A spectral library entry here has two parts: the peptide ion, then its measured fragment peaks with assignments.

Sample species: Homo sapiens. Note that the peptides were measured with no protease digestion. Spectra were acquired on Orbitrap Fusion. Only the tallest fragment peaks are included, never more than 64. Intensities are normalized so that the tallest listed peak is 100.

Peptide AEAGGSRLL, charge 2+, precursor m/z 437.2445
102.053(15)
110.060(1)
110.071(1)
112.087(1) (Imm-R-17)
115.087(2)
129.066(2) (internal-AG)
129.103(1)
134.444(1)
140.071(2)
143.127(1)
151.046(1)
152.220(1)
155.082(19)
155.801(1)
156.158(1)
168.066(1)
173.092(46) (a2)
173.163(1)
173.435(2)
173.444(17)
177.102(1)
183.077(2) (b2-18)
201.087(32) (b2)
203.103(11)
227.114(4)
231.098(3)
231.428(2)
231.452(1)
254.847(2)
284.136(3)
292.680(1) (y6-18^2+)
316.056(2)
316.081(2)
316.104(2)
316.124(2)
331.208(2)
341.157(7)
354.476(2)
358.183(2) (internal-GGSR)
401.291(2) (y3)
412.193(3)
426.246(2)
429.221(6)
444.293(8)
488.321(4) (y4)
489.278(3)
545.342(14) (y5)
560.317(13)
573.336(2)
602.363(65) (y6)
608.095(2)
644.374(23)
673.400(100) (y7)
678.250(3)
773.416(3)
784.430(4) (y8-18)
787.917(3)
856.865(3)
877.989(4)
878.087(3)
Confidence: secure, 99%